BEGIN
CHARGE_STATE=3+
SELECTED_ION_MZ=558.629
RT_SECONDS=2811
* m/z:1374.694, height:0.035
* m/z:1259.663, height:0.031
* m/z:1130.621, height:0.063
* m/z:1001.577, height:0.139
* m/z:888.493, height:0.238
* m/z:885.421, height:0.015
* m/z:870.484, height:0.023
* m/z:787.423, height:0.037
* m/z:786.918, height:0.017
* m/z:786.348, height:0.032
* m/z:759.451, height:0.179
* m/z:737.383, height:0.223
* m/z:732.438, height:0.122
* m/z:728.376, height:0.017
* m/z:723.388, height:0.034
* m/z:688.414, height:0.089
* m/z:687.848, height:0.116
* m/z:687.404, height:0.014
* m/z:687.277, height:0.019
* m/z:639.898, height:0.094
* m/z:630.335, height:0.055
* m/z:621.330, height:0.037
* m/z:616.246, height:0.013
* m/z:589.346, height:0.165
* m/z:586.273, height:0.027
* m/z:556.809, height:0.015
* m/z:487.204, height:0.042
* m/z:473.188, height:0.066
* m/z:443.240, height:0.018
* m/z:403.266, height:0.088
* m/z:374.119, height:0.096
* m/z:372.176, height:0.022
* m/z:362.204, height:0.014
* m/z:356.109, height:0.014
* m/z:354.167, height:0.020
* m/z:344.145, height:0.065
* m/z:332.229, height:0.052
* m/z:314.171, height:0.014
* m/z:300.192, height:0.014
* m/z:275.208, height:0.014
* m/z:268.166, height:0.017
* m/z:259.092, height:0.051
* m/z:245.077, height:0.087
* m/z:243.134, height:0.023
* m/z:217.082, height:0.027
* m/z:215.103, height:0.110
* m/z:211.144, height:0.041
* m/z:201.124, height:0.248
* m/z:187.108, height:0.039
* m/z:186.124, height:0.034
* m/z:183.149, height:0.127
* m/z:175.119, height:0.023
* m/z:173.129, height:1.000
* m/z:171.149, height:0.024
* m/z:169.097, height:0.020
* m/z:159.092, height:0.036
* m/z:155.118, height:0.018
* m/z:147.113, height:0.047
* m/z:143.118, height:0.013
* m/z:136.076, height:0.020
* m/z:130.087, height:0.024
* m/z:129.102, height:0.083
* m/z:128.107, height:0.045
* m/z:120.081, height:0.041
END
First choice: TVVDEELEAVWAGKK
Confidence: near certain
PTMs: none; Share of listed intensity explained: 82%; Bond coverage: 14 of 14; Protein: sn-glycerol-3-phosphate-binding periplasmic protein UgpB (ugpB, Q0K995); Precursor neutral mass: 1672.865 Da; Order not shown by the fragments: none
Explained peaks: 147.113 (y1+), 275.208 (y2+), 332.229 (y3+), 403.266 (y4+), 589.346 (y5+), 688.414 (y6+), 759.451 (y7+), 888.493 (y8+), 1001.577 (y9+), 1130.621 (y10+), 1259.663 (y11+), 630.335 (y11++), 1374.694 (y12+), 687.848 (y12++), 737.383 (y13++), 786.918 (y14++), 201.124 (b2+), 300.192 (b3+), 129.102 (y1-H2O+), 130.087 (y1-NH3+), 870.484 (y8-H2O+), 556.809 (y10-H2O++), 621.330 (y11-H2O++), 728.376 (y13-H2O++), 173.129 (a2+), 186.124 (internal GK), 187.108 (internal VD-CO), 215.103 (internal VD), 217.082 (internal DE-CO), 243.134 (internal EL), 245.077 (internal DE), 259.092 (internal EE), 314.171 (internal VVD), 344.145 (internal VDE), 354.167 (internal EEL-H2O), 356.109 (internal DEE-H2O), 372.176 (internal EEL), 374.119 (internal DEE), 443.240 (internal WAGK), 473.188 (internal VDEE), 487.204 (internal DEEL), 159.092 (imm. W)

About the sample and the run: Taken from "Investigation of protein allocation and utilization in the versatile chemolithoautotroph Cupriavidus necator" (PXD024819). The sample was taken from Cupriavidus necator H16. Protease: trypsin. Which instrument and fragmentation? Q Exactive HF and HCD.